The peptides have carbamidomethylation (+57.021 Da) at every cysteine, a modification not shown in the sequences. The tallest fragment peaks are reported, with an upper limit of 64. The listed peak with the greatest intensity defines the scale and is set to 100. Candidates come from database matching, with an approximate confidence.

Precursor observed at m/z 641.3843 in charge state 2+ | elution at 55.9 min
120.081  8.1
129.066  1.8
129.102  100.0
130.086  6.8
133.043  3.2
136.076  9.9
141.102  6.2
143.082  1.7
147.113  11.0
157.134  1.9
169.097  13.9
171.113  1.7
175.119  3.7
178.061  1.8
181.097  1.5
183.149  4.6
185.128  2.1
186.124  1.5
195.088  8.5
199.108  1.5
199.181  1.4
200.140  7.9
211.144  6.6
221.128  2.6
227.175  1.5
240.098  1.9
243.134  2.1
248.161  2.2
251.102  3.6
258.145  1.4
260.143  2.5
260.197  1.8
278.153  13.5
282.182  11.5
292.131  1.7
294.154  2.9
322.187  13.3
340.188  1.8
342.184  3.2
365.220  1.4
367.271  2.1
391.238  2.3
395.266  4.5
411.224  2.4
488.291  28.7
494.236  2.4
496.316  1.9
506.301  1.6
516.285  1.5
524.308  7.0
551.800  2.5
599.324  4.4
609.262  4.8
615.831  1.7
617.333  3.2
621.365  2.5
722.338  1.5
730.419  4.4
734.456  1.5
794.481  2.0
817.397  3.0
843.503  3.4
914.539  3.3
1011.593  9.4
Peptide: AAKPAILEPIMK
Match probability: 99%
Next best: n/a
Modified residues: none
Chemical formula: C59H104N14O15S
Monoisotopic mass: 1280.7526 Da
Cleavages seen: 10 of 11
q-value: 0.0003
Taxon: Treponema denticola
Precursor neutral mass: 1280.754 Da
Fragment ions:
129.102,y1-H2O
130.086,y1-NH3
143.082,b2
147.113,y1
260.143,y2-H2O
278.153,y2
282.182,internal PAI
340.188,internal LEP
342.184,internal PIM
391.238,y3
395.266,internal PAIL
488.291,y4
506.301,y9(2+)
524.308,internal PAILE
599.324,y5-H2O
617.333,y5
621.365,internal PAILEP
730.419,y6
794.481,b8
843.503,y7
914.539,y8
1011.593,y9

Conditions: Material from Treponema denticola ATCC 35405 was analysed. Conditions of this sample: strain: ATCC 35405. Digestion of the proteins employed trypsin. Fragmentation by HCD; spectra measured on Q Exactive.